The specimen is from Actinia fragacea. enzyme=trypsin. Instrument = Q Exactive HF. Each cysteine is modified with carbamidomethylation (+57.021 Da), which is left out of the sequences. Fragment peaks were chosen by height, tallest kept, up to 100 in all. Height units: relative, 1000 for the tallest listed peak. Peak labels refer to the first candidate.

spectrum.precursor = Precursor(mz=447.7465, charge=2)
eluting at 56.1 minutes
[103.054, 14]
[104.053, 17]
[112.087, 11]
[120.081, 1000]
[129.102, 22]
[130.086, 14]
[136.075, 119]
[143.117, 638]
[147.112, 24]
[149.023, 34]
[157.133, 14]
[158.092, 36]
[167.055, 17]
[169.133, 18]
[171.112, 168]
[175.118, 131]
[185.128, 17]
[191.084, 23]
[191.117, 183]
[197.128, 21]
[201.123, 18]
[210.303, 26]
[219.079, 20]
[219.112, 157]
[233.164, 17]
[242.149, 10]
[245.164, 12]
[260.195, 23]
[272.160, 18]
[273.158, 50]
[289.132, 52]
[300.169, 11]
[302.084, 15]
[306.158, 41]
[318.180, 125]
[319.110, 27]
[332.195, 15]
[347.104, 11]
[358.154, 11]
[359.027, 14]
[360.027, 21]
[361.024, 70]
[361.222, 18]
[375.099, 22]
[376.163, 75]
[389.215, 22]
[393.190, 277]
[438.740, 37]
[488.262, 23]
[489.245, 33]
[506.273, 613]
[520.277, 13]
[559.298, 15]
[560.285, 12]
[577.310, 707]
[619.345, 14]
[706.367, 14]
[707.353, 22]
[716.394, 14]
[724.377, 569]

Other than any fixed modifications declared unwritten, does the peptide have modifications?
Nope.

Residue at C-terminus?
The residue is arginine (R).

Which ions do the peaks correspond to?
104.05 = imm(M), 112.09 = imm(R-NH3), 120.08 = imm(F), 143.12 = a2+, 157.13 = AL-CO internal, 158.09 = y1-NH3+, 171.11 = b2+, 175.12 = y1+, 185.13 = AL internal, 191.08 = SM-CO internal, 191.12 = FA-CO internal, 201.12 = LS internal, 219.08 = SM internal, 219.11 = FA internal, 272.16 = ALS internal, 289.13 = y2-NH3+, 300.17 = b3-H2O+, 306.16 = y2+, 318.18 = b3+, 332.20 = LFA internal, 361.22 = a4+, 376.16 = y3-NH3+, 389.22 = b4+, 393.19 = y3+, 438.74 = parent-H2O++, 488.26 = y4-H2O+, 489.25 = y4-NH3+, 506.27 = y4+, 559.30 = y5-H2O+, 560.29 = y5-NH3+, 577.31 = y5+, 706.37 = y6-H2O+, 707.35 = y6-NH3+, 724.38 = y6+

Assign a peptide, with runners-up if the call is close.
GLFALSMR
Confidence in the match: confident